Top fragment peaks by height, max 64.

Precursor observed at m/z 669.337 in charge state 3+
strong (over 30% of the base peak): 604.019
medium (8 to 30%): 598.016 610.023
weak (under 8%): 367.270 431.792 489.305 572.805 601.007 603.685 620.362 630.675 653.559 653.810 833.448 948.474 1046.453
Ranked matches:
1) [TMT6plex]-HTNIS[Phospho]S[Phospho]DEK[TMT6plex]K[TMT6plex] (confidence 0.50)
2) [TMT6plex]-HT[Phospho]NISS[Phospho]DEK[TMT6plex]K[TMT6plex] (confidence 0.35)
3) something else (confidence 0.15)
Too few site-determining ions to place the modification firmly.
Protein's organism: Plasmodium falciparum
What each peak is, taking the likeliest candidate: y2²⁺ = 367.270 | y3²⁺ = 431.792 | y4²⁺ = 489.305 | y5²⁺ = 572.805 | b7-H3PO4 = 1046.453

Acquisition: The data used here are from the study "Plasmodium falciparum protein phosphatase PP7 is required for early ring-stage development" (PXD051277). Sample organism: Plasmodium falciparum 3D7. Conditions of this sample: strain: 3D7 DiCre PP7-HA:loxP; material: schizonts (saponin-lysed parasite pellet); medium: RPMI 1640 with Albumax II in human erythrocytes; extract: SMOAC phosphopeptide enrichment, basic reversed-phase fractionation; tmt channels: vehicle (DMSO) vs rapamycin-induced PP7 disruption, 5 each; fraction: fraction 4. Peptides were produced with trypsin as the protease. Spectra from Orbitrap Eclipse, fragmentation method CID.